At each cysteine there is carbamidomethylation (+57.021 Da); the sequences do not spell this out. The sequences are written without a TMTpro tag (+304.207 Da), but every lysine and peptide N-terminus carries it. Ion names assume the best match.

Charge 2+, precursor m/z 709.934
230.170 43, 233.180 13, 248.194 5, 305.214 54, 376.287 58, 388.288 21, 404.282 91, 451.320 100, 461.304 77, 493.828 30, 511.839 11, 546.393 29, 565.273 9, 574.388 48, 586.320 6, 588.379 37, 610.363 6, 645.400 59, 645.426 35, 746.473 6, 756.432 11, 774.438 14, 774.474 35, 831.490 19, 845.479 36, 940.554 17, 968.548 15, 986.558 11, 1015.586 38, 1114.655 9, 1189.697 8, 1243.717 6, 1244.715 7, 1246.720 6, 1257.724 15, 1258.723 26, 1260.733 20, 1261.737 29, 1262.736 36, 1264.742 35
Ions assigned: {"451.32": "y1+ +K", "588.38": "y2+ +H", "645.40": "y3+ +G", "774.44": "y4+ +E", "845.48": "y5+ +A", "1015.59": "y7+ +GI", "404.28": "b1+ +V", "461.30": "b2+ +G", "574.39": "b3+ +I", "645.43": "b4+ +A", "774.47": "b5+ +E", "831.49": "b6+ +G", "968.55": "b7+ +H", "756.43": "y4-H2O+", "940.55": "y6-H2O+", "376.29": "a1+", "546.39": "a3+", "746.47": "a5+", "305.21": "intact tag"}
Best candidate: VGIAEGHK - firm, 99%
Modified residues: only the fixed ones | Explained intensity: 69% | Protein match: ATP-dependent 6-phosphofructokinase, platelet type (Pfkp, P47860) | Organism: Rattus norvegicus | Order taken from the database: none

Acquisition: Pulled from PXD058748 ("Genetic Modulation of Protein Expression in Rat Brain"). Sample species: Rattus norvegicus. Sample conditions: material: whole brain. Proteins were cut into peptides with trypsin. For these measurements the instrument was Orbitrap Fusion and fragmentation was done by HCD.